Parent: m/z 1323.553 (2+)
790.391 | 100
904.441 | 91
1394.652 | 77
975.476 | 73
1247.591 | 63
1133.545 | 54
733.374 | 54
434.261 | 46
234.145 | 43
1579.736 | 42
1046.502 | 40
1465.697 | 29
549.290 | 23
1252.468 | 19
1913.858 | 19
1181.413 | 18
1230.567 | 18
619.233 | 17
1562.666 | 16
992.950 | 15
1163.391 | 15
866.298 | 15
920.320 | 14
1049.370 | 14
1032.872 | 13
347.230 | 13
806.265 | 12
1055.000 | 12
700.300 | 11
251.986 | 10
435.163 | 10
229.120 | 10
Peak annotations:
  234.145 y2
  347.230 y3
  434.261 y4
  549.290 y5
  619.233 b8
  733.374 y7
  790.391 y8
  904.441 y9
  975.476 y10
  1046.502 y11
  1049.370 b11-H2O
  1133.545 y12
  1163.391 b12-H2O
  1181.413 b12
  1230.567 y13-NH3
  1247.591 y13
  1252.468 b13
  1394.652 y14
  1465.697 y15
  1579.736 y16
Ranked matches:
  ASGGSSGDDWM[+15.9949]NAFNSAANGPSDSLSK | 98%
Intensity explained: 84%
Backbone bonds with an ion: 15 of 26
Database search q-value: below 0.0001

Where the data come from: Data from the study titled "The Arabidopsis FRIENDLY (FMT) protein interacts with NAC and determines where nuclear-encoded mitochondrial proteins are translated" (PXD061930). The sample was taken from Arabidopsis thaliana. Sample conditions: material: seedlings; time: 8 days growth, 6 h biotin labelling; medium: liquid medium; extract: streptavidin-purified biotinylated proteins, on-bead trypsin digest. Proteins were subjected to digestion with trypsin. Acquired on Q Exactive Plus.